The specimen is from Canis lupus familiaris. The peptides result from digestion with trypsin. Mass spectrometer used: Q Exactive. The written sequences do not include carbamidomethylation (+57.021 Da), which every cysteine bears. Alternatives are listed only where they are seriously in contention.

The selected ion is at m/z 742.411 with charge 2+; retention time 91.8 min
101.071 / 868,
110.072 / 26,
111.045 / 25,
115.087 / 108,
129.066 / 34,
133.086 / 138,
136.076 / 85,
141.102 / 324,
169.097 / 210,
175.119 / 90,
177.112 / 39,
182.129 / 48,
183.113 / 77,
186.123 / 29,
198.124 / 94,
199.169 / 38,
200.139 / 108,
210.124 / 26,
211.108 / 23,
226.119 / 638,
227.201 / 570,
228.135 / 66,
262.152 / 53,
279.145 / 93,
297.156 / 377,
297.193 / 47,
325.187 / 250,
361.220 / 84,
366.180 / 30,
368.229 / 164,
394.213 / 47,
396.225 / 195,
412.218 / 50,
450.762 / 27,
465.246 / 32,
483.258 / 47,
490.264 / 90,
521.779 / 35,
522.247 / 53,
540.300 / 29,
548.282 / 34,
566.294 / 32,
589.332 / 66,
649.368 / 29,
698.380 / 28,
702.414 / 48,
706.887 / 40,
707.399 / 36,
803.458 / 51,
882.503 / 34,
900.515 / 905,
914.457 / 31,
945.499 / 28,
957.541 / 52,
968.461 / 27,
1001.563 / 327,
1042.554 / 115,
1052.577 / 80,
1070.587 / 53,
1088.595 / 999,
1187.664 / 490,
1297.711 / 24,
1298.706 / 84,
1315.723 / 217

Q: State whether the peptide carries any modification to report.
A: Negative.

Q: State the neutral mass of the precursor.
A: Multiplying (m/z − 1.00728) by 2 gives a neutral mass of 1482.807 Da.

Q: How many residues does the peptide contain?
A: 14 residues.

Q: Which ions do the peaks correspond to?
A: 175.119: y1, 262.152: y2, 361.220: y3, 490.264: y4, 589.332: y5, 702.414: y6, 803.458: y7, 900.515: y8, 450.762: y8^2, 1001.563: y9, 1088.595: y10, 1187.664: y11, 1315.723: y12, 706.887: y13^2, 169.097: b2, 297.156: b3, 396.225: b4, 483.258: b5, 882.503: y8-18, 1070.587: y10-18, 1297.711: y12-18, 1298.706: y12-17, 698.380: y13-17^2, 279.145: b3-18, 465.246: b5-18, 566.294: b6-18, 141.102: a2, 368.229: a4, 198.124: internal PQ-28, 200.139: internal QV-28, 226.119: internal PQ, 228.135: internal QV, 325.187: internal PQV, 412.218: internal PQVS, 540.300: internal PTLVE, 101.071: imm(Q)

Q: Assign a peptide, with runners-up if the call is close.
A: APQVSTPTLVEVSR
Reliability: 0.99
Further peaks fit a co-eluting peptide: GQAHQPSVYVLPPSREELSK, 3+, precursor 741.39. Ions: 522.247: b5, 945.499: y8, 968.461: b9, 1042.554: y9